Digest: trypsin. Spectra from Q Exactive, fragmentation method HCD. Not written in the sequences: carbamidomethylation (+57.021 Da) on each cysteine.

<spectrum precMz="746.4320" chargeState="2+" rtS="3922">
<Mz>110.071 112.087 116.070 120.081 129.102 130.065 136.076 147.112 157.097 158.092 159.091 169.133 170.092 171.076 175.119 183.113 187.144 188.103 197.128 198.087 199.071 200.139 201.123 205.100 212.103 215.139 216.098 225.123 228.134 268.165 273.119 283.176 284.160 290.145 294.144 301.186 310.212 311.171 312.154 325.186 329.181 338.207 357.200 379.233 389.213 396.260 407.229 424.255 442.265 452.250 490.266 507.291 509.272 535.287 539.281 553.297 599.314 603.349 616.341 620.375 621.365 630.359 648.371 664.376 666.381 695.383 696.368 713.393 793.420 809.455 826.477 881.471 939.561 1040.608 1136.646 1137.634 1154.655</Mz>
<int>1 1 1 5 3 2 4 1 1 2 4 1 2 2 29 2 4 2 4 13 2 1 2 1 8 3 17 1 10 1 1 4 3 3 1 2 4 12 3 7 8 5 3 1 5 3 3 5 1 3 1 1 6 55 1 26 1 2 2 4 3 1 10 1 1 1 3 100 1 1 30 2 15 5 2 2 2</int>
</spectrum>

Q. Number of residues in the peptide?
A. Length: 13 residues.

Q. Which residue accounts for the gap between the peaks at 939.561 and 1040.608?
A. The residue mass of threonine (T) is 101.048, which matches the gap of 101.047.

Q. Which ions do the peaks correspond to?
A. 175.119 [y1 +R], 290.145 [y2 +D], 389.213 [y3 +V], 616.341 [y5 +NI], 713.393 [y6 +P], 357.200 [y6++], 826.477 [y7 +I], 939.561 [y8 +L], 1040.608 [y9 +T], 1154.655 [y10 +N], 225.123 [b2 +(-17.03)-QL], 338.207 [b3 +I], 452.250 [b4 +N], 553.297 [b5 +T], 666.381 [b6 +L], 158.092 [y1-NH3], 273.119 [y2-NH3], 599.314 [y5-NH3], 695.383 [y6-H2O], 696.368 [y6-NH3], 809.455 [y7-NH3], 1136.646 [y10-H2O], 1137.634 [y10-NH3], 535.287 [b5-H2O], 648.371 [b6-H2O], 197.128 [a2], 310.212 [a3], 424.255 [a4], 187.144 [int. TL-CO], 188.103 [int. NT-CO], 198.087 [int. NT-H2O], 200.139 [int. IN-CO], 212.103 [int. PN], 215.139 [int. TL], 216.098 [int. NT], 228.134 [int. IN], 311.171 [int. INT-H2O], 325.186 [int. IPN], 329.181 [int. INT], 442.265 [int. LINT], 539.281 [int. PNIVD], 112.087 [Imm-R-NH3]

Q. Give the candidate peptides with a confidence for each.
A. (-17.03)-QLINTLIPNIVDR [0.99]

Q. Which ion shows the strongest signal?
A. Ion: y6. m/z: 713.393. Corresponds to the last 6 residues (PNIVDR), charge 1+.